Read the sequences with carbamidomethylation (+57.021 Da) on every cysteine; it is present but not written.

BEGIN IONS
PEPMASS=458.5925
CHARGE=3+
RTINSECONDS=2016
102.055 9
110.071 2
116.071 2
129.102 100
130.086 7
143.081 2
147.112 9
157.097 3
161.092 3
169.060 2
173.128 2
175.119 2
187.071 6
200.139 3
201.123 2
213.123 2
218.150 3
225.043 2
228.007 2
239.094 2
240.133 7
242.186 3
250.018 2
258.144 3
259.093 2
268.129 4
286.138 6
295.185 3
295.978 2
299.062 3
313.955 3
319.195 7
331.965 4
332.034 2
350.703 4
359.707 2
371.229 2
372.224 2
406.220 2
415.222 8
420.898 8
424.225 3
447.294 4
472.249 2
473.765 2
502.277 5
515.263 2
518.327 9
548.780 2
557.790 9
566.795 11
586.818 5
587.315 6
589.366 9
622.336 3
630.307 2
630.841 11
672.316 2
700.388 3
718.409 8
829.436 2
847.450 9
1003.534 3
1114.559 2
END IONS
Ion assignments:
* 147.112 = y1 +K
* 218.150 = y2 +A
* 319.195 = y3 +T
* 447.294 = y4 +K
* 518.327 = y5 +A
* 589.366 = y6 +A
* 295.185 = y6²⁺
* 718.409 = y7 +E
* 359.707 = y7²⁺
* 847.450 = y8 +E
* 424.225 = y8²⁺
* 473.765 = y9²⁺ +V
* 1003.534 = y10 +G
* 502.277 = y10²⁺
* 566.795 = y11²⁺ +E
* 630.841 = y12²⁺ +K
* 420.898 = y12³⁺
* 242.186 = b2 +IK
* 371.229 = b3 +E
* 129.102 = y1-H2O
* 130.086 = y1-NH3
* 200.139 = y2-H2O
* 201.123 = y2-NH3
* 700.388 = y7-H2O
* 350.703 = y7-H2O²⁺
* 829.436 = y8-H2O
* 415.222 = y8-H2O²⁺
* 1114.559 = y11-H2O
* 557.790 = y11-H2O²⁺
* 622.336 = y12-NH3²⁺
* 268.129 = internal-EGV-H2O
* 286.138 = internal-EGV
* 372.224 = internal-AAKT
* 102.055 = imm. E
Ranking:
1. IKEGVEEAAKTAK (very high, 99%)
Elemental formula: C59H104N16O21 | Theoretical neutral mass: 1372.7562 Da | Error: -0.4 ppm | Intensity explained: 77% | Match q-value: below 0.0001 | From protein: Mitochondrial import inner membrane translocase subunit TIM44 (TIMM44, O43615) | Protein positions: 145-157 | Taxon: Homo sapiens

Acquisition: The study covers Homo sapiens and Mus musculus. The peptides result from digestion with trypsin. The peptides were measured on Q Exactive.